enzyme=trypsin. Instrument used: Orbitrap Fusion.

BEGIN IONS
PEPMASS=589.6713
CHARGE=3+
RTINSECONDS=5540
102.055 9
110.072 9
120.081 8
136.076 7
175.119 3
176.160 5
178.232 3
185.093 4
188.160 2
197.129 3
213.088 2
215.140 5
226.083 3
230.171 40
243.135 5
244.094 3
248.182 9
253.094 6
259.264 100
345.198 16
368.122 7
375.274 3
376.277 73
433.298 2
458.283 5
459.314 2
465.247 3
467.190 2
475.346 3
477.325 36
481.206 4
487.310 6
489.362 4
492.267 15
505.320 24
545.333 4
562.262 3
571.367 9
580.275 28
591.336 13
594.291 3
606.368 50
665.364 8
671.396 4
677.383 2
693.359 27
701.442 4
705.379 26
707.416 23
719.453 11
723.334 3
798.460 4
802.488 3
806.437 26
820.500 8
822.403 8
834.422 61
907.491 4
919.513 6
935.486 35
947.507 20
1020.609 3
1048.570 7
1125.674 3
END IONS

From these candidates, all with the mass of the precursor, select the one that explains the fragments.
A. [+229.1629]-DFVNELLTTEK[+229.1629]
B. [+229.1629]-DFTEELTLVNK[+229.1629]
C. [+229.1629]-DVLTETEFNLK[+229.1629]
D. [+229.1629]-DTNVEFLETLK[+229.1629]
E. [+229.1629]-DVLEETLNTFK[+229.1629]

Option A.

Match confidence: confident
Assigned peaks: 102.055 [immonium E], 120.081 [immonium F], 197.129 [internal LT-H2O], 215.140 [internal LT], 226.083 [internal NE-H2O], 230.171 [tag ion], 243.135 [internal EL], 244.094 [internal NE], 345.198 [b1], 376.277 [y1], 487.310 [y2-H2O], 492.267 [b2], 505.320 [y2], 591.336 [b3], 606.368 [y3], 677.383 [a4], 705.379 [b4], 707.416 [y4], 802.488 [y5-H2O], 820.500 [y5], 834.422 [b5], 919.513 [a6], 947.507 [b6]